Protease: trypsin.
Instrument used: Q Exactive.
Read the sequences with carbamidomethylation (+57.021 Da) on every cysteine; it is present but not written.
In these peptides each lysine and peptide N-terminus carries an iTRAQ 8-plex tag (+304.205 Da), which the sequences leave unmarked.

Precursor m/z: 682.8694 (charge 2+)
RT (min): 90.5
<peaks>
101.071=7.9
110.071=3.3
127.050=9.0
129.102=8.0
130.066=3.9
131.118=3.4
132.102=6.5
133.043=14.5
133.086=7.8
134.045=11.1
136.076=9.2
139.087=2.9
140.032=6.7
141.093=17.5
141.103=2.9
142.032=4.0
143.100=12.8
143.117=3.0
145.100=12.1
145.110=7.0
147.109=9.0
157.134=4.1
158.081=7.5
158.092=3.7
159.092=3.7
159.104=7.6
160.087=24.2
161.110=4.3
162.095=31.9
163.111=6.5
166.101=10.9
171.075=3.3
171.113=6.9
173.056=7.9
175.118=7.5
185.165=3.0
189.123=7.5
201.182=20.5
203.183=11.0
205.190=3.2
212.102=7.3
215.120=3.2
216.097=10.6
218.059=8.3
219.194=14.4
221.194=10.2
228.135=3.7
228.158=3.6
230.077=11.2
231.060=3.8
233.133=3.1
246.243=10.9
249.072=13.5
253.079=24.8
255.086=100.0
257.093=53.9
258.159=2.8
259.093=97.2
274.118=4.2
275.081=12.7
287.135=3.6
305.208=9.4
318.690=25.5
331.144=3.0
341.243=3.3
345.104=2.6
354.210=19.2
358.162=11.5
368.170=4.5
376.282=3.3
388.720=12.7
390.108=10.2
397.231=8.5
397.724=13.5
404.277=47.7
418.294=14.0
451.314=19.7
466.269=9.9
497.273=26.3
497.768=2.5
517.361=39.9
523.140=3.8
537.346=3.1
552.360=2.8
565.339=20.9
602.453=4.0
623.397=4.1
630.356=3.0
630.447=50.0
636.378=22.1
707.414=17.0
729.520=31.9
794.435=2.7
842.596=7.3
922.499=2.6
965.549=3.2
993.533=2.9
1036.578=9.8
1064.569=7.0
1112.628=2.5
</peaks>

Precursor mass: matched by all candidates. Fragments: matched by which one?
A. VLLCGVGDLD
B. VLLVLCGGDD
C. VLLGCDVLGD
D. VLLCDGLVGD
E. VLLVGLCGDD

Chosen: B (VLLVLCGGDD). b and y ions matched: 4 for A, 8 for B, 4 for C, 4 for D and 6 for E.

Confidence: high, 99%
Fragment assignments: b3 = 630.45; b1 = 404.28; b2 = 517.36; b4 = 729.52; C(cam) immonium = 133.04; y2 = 249.07; y1 = 134.05; tag ion = 305.21; b5 = 842.60; a3 = 602.45; y2-18 = 231.06; y5 = 523.14; a1 = 376.28; y4-18 = 345.10